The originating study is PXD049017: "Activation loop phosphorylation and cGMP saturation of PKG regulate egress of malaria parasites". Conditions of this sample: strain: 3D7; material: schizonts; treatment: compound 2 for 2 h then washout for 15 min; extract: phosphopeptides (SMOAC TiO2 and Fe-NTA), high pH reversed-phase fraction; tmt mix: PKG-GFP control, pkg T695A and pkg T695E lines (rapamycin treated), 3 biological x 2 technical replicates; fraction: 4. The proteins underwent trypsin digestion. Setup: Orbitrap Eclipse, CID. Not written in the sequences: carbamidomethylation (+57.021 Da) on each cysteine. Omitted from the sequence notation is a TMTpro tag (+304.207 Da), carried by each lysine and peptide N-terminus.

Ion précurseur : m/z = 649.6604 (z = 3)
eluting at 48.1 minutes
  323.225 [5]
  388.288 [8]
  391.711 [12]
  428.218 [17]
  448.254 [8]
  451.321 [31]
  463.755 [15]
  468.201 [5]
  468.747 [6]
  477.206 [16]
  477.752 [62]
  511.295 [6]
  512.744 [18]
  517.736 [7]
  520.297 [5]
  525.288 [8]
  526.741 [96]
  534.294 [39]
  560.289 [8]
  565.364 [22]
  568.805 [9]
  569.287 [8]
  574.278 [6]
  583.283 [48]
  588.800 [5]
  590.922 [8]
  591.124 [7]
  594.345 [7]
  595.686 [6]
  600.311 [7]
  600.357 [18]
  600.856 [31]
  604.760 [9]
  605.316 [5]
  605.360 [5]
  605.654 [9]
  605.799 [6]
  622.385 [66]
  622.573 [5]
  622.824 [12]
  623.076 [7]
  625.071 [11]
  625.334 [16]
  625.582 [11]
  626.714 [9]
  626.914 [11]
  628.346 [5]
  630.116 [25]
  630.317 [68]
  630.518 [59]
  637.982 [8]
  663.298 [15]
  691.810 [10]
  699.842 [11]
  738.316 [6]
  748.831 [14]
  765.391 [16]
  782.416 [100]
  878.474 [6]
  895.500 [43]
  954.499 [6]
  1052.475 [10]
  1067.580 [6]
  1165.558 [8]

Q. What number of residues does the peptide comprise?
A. Peptide length = 11 residues.

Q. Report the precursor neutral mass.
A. A neutral mass of 1945.959 Da follows from (m/z − 1.00728) × 3.

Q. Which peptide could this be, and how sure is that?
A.
1) S[Phospho]HETNVLCGNK | 95%

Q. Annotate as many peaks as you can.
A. 391.71: y4++, 428.22: b5-H3PO4++, 448.25: y5++, 451.32: y1+, 468.20: b5-H2O++, 477.21: b5++, 477.75: b6-H3PO4++, 511.30: b2-H3PO4+, 517.74: b6-H2O++, 526.74: b6++, 534.29: b7-H3PO4++, 565.36: y2+, 574.28: b7-H2O++, 583.28: b7++, 605.36: y3-NH3+, 622.39: y3+, 663.30: b8++, 691.81: b9++, 699.84: b10-H3PO4++, 738.32: b3+, 748.83: b10++, 765.39: y4-NH3+, 782.42: y4+, 878.47: y5-NH3+, 895.50: y5+, 954.50: b6-H3PO4+, 1052.48: b6+, 1067.58: b7-H3PO4+, 1165.56: b7+